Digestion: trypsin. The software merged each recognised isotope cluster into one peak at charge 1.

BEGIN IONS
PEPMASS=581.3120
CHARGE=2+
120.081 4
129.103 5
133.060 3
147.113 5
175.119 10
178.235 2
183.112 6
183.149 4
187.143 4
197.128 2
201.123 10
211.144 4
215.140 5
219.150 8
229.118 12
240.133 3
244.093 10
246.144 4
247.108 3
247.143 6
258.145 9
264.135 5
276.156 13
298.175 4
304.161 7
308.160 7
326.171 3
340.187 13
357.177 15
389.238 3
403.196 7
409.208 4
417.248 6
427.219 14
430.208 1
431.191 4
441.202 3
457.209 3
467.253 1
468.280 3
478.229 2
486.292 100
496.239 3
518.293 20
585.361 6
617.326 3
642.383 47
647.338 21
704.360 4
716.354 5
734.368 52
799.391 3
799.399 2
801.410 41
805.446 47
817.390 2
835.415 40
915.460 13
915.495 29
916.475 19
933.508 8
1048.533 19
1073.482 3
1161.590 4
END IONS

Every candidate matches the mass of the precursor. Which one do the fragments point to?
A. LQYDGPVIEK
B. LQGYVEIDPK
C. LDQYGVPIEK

LDQYGVPIEK, listed as C. The b and y ion matches total 6 for A, 2 for B and 12 for C.

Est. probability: 0.99
Labelled peaks: [(147.11, "y1"), (276.16, "y2"), (389.24, "y3"), (486.29, "y4"), (585.36, "y5"), (642.38, "y6"), (805.45, "y7"), (933.51, "y8"), (467.25, "y8(2+)"), (1048.53, "y9"), (229.12, "b2"), (357.18, "b3"), (129.10, "y1-18"), (258.15, "y2-18"), (468.28, "y4-18"), (915.50, "y8-18"), (916.48, "y8-17"), (201.12, "a2"), (183.15, "int PI-28"), (197.13, "int VP"), (211.14, "int PI"), (244.09, "int DQ"), (340.19, "int PIE")]